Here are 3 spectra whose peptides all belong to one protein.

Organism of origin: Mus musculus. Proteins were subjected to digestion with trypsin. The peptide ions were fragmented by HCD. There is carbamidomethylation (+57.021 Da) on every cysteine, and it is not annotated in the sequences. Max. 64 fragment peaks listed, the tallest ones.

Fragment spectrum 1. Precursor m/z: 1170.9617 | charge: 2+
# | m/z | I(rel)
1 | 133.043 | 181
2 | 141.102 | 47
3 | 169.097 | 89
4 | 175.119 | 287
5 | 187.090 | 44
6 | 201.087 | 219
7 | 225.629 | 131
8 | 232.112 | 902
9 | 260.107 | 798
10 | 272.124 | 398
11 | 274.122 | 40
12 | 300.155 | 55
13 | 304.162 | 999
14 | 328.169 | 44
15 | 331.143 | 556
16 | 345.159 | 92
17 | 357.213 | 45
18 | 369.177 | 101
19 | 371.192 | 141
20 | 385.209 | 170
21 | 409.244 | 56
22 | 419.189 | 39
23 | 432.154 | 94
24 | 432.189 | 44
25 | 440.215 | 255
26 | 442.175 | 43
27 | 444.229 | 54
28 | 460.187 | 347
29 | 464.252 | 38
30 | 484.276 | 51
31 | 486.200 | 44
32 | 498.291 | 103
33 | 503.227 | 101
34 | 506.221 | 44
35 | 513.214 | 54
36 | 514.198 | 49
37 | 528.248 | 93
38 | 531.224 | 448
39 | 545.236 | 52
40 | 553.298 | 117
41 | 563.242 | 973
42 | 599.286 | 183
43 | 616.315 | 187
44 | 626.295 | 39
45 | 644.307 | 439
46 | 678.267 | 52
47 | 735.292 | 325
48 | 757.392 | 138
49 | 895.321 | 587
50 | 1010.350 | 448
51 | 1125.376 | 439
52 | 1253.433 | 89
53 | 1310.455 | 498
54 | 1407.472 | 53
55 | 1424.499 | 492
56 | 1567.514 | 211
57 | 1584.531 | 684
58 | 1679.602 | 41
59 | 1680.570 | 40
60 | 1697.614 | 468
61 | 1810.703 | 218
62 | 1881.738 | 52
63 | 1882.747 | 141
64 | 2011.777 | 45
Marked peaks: y1 +R 175.119 | y2 +E 304.162 | y3 +D 419.189 | y4 +S 506.221 | y5 +G 563.242 | y6 +D 678.267 | y7 +G 735.292 | y8 +C 895.321 | y9 +D 1010.350 | y10 +D 1125.376 | y11 +Q 1253.433 | y12 +G 1310.455 | y13 +N 1424.499 | y14 +C 1584.531 | y15 +L 1697.614 | y16 +L 1810.703 | y17 +A 1881.738 | b2 +CV 260.107 | b3 +A 331.143 | b4 +E 460.187 | b5 +A 531.224 | b6 +L 644.307 | b7 +L 757.392 | y5-18 545.236 | y13-17 1407.472 | y14-17 1567.514 | y15-18 1679.602 | b4-18 442.175 | b5-18 513.214 | b6-18 626.295 | a1 133.043 | a2 232.112 | a4 432.189 | a5 503.227 | a6 616.315 | internal-AE 201.087 | internal-AEA 272.124 | internal-LC 274.122 | internal-VAE 300.155 | internal-VAEA 371.192 | internal-AEAL 385.209
Proposed peptides: {"CVAEALLCNGQDDCGDGSDER": "99%"}

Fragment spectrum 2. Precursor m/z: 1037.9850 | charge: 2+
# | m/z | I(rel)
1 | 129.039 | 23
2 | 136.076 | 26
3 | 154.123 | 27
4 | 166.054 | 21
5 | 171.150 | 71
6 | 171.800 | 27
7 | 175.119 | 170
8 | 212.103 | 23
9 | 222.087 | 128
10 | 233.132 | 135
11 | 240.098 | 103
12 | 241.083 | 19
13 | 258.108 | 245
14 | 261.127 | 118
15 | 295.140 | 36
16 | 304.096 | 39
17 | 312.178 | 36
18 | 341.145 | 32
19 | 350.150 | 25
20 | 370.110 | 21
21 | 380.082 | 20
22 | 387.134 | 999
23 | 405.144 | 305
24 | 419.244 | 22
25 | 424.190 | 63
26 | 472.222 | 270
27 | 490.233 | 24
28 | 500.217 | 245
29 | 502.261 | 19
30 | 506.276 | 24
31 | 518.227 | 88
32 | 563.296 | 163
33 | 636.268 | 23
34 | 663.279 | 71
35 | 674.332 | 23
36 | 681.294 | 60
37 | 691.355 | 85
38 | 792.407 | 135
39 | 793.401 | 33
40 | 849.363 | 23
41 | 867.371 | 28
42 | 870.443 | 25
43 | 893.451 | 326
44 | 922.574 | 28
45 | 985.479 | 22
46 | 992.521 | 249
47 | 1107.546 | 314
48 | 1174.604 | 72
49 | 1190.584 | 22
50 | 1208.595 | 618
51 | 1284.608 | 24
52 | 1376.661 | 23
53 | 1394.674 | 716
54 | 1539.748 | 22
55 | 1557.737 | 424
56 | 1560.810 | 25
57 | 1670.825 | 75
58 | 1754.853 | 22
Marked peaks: y1 +R 175.119 | y3 +MI 419.244 | y4 +S 506.276 | y5 +G 563.296 | y6 +Q 691.355 | y7 +T 792.407 | y8 +T 893.451 | y9 +V 992.521 | y10 +D 1107.546 | y11 +T 1208.595 | y12 +W 1394.674 | y13 +Y 1557.737 | y14 +I 1670.825 | b2 +EQ 258.108 | b3 +M[+15.9949] 405.144 | b4 +I 518.227 | b5 +Y 681.294 | b6 +W 867.371 | y6-17 674.332 | y11-18 1190.584 | y12-18 1376.661 | b2-18 240.098 | b2-17 241.083 | b3-64 341.145 | b3-18 387.134 | b4-18 500.217 | b5-18 663.279 | b6-18 849.363 | a4 490.233 | internal-M[+15.9949]I-28 233.132 | internal-M[+15.9949]I 261.127 | internal-YW 350.150 | internal-M[+15.9949]IY 424.190 | Imm-Y 136.076
Proposed peptides: {"EQM[+15.9949]IYWTDVTTQGSMIR": "99%"}

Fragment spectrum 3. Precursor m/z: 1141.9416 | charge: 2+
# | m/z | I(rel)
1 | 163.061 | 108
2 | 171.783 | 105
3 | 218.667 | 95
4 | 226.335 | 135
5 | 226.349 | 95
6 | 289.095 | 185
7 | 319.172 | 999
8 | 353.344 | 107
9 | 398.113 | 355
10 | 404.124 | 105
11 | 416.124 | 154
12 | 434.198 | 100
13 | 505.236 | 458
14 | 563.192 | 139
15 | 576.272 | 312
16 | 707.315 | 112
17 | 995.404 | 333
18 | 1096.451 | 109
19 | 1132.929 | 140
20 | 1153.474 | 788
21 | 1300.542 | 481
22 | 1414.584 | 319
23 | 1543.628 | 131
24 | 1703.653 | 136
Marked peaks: y3 +GSR 319.172 | y4 +D 434.198 | y5 +A 505.236 | y6 +A 576.272 | y7 +M 707.315 | y9 +CQ 995.404 | y10 +T 1096.451 | y11 +G 1153.474 | y12 +F 1300.542 | y13 +N 1414.584 | y14 +E 1543.628 | y15 +C 1703.653 | b2 +QC 289.095 | b4-17 416.124 | b5-17 563.192 | p-18^2 1132.929 | internal-CEN 404.124
Proposed peptides: {"QCSGFCENFGTCQMAADGSR": "99%"}

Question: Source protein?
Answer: Prolow-density lipoprotein receptor-related protein 1 (Lrp1, Q91ZX7).